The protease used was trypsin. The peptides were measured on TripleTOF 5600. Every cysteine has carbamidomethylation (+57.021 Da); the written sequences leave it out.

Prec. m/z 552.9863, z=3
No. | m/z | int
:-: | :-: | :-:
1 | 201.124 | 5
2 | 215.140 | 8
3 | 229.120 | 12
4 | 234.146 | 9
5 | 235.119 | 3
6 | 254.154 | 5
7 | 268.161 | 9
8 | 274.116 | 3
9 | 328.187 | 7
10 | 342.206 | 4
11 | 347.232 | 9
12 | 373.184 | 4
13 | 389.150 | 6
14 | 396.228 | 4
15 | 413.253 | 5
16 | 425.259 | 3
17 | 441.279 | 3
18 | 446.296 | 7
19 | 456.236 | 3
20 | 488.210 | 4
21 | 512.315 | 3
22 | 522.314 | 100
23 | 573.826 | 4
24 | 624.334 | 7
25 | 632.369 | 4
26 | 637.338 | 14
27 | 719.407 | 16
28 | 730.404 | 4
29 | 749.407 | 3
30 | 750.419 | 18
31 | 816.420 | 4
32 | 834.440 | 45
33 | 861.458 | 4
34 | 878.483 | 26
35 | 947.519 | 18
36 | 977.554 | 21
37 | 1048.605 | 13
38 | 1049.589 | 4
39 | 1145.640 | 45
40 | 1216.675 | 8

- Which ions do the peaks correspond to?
  201.124 [internal VE-28]; 229.120 [internal VE]; 235.119 [internal PH]; 328.187 [b3]; 425.259 [y3]; 441.279 [b4]; 512.315 [b5]; 522.314 [y4]; 624.334 [internal PAVQLD]; 637.338 [y5]; 750.419 [y6]; 861.458 [y7-17]; 878.483 [y7]; 977.554 [y8]; 1048.605 [y9]; 1145.640 [y10]; 1216.675 [y11]

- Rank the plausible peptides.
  {"VVEIAPAVQLDPHLR": "confident"}

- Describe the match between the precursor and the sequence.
  Since the calculated m/z is 552.9859, the error works out to +0.7 ppm.

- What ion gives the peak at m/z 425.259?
  For m/z 425.259, the assignment is y3: the last 3 residues (HLR), charge 1+.

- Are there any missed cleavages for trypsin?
  No, none.

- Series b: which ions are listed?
  b3, b4 and b5.